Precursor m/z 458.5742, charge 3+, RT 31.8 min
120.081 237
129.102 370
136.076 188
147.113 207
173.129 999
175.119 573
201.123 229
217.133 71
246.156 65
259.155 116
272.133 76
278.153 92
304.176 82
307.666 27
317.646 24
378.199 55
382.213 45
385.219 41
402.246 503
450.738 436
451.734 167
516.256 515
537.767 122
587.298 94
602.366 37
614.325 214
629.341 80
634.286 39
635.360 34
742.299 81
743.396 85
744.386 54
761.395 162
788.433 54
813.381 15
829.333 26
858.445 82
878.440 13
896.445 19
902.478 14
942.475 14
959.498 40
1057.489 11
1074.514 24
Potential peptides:
1. SLVDGNGEKPVMK (very strong, 99%)
Formula: C58H100N16O20S | Calculated mass: 1372.7021 Da | Mass error: -0.9 ppm | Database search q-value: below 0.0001 | Protein match: Lymphocyte-specific helicase (Hells, Q60848) | Protein positions: 98-110 | Precursor neutral mass: 1372.701 Da | Residues whose order the peaks leave open: S1-L2, G7-E8, K9-V11
Explained peaks: 129.10 (y1-18), 147.11 (y1), 173.13 (a2), 201.12 (b2), 278.15 (y2), 537.77 (y10^2+), 587.30 (y11^2+), 602.37 (y5), 788.43 (y7), 902.48 (y8), 942.48 (y9-17), 959.50 (y9), 1057.49 (y10-17), 1074.51 (y10)
Probably mixed in: RFPDLNR/2 at m/z 459.25, with 175.12 (y1), 304.18 (b2), 402.25 (y3), 516.26 (b4), 614.33 (y5), 629.34 (b5), 761.40 (y6)

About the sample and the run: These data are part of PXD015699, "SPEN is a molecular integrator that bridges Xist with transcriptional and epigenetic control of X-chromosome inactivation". The biological source of the sample is Mus musculus. Protein cleavage by trypsin. MS instrument: Q Exactive HF-X | fragmentation: HCD.